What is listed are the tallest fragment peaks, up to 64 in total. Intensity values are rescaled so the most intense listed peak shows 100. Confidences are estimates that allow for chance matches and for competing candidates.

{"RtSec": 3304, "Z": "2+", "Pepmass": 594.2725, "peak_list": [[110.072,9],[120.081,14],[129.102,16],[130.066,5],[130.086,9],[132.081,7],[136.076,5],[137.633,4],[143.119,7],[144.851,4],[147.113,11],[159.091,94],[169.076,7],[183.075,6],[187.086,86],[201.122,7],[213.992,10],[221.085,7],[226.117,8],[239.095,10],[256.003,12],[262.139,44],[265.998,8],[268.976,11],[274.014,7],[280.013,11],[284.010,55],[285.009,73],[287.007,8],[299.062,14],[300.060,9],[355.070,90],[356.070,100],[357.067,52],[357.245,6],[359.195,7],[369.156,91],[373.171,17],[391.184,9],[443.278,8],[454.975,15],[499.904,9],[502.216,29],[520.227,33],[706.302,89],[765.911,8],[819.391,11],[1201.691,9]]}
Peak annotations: 147.113 [y1 +K] | 262.139 [y2 +D] | 391.184 [y3 +E] | 520.227 [y4 +E] | 706.302 [y5 +W] | 819.391 [y6 +L] | 183.075 [b2 +(pyro)-QA] | 369.156 [b3 +W] | 129.102 [y1-18] | 130.086 [y1-17] | 373.171 [y3-18] | 502.216 [y4-18] | 159.091 [Imm-W]
Match: (pyro)-QAWLWEEDK
Posterior probability: 99%
Alternative assignments: n/a
Modifications: cyclisation to pyroglutamate on the N-terminus
Calculated mass: 1186.5295 Da
Precursor neutral mass: 1186.530 Da
Order not shown by the fragments: Q1-A2

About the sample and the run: Origin (species): Homo sapiens. Proteins were digested with trypsin. Precursor fragmentation: HCD.